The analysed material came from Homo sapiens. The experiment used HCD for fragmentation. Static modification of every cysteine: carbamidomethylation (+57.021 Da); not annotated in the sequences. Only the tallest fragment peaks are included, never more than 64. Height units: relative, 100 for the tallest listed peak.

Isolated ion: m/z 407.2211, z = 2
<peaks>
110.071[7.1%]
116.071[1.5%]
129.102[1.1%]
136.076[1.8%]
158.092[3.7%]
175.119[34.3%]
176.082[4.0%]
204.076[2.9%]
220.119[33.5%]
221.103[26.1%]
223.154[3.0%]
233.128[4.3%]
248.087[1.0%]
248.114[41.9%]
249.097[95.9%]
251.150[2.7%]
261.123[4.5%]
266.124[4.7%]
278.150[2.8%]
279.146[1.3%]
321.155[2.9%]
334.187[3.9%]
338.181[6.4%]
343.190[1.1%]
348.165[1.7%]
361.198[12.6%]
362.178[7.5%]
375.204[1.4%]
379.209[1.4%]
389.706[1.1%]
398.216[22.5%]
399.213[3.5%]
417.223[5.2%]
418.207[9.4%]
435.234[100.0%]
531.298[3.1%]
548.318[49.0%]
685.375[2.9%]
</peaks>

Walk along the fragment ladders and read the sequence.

Precursor m/z = 407.2211, charge = 2+, neutral mass = 812.428 Da.

y ions: C-terminus first, starting mass water plus a proton (19.018):
y1 175.119: +156.101 = R
y2 338.181: +163.062 = Y
y3 435.234: +97.053 = P
y4 548.318: +113.084 = L/I
y5 685.375: +137.057 = H
Subtracting the last y ion from MH+: 128.06 = Q

With a proton (1.007) as the starting point, the b ladder from the N-terminus reads:
b2 266.124: +265.117 = possibly H + Q (order not shown)
b3 379.209: +113.085 = L/I
Gap between the last b ion and the whole peptide (MH+, less water): 416.22 = residues left unassigned

The peptide comes out as QHIPYR, calculated mass 812.429 Da. These steps cannot tell L from I.

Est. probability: 0.99
Ions assigned: 175.119 y1 | 338.181 y2 | 435.234 y3 | 548.318 y4 | 685.375 y5 | 343.190 y5^2+ | 266.124 b2 | 379.209 b3 | 158.092 y1-NH3 | 321.155 y2-NH3 | 417.223 y3-H2O | 418.207 y3-NH3 | 248.114 b2-H2O | 249.097 b2-NH3 | 361.198 b3-H2O | 362.178 b3-NH3 | 398.216 parent-H2O^2+ | 223.154 int(HI-CO) | 233.128 int(PY-CO) | 251.150 int(HI) | 261.123 int(PY) | 110.071 Imm-H | 136.076 Imm-Y